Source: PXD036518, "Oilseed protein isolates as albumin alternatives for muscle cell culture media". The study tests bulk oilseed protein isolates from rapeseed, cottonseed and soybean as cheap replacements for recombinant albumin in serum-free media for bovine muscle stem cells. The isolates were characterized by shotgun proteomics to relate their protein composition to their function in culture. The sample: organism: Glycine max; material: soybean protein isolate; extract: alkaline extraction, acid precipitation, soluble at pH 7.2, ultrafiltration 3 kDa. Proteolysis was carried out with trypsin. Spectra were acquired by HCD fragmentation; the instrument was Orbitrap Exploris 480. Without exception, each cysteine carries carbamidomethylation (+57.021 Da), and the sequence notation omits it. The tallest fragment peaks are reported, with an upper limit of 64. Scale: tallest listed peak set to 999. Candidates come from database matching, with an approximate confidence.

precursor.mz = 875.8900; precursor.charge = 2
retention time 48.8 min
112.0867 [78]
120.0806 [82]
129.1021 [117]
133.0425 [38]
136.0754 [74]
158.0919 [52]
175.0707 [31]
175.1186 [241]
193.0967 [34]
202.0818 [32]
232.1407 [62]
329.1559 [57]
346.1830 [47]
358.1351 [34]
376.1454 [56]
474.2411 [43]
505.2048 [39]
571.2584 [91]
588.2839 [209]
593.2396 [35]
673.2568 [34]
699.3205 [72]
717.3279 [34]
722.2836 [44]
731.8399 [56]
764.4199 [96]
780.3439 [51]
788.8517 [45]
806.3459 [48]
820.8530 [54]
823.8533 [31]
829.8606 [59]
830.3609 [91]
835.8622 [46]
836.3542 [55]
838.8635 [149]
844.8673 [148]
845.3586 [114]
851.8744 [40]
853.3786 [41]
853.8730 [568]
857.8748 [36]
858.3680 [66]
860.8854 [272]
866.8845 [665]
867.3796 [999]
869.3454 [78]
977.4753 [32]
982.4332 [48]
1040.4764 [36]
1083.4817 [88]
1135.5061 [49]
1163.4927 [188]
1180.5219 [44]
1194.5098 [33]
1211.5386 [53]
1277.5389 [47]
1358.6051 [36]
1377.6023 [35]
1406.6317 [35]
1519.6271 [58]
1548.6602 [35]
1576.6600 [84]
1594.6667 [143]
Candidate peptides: unknown
Measured neutral mass: 1749.765 Da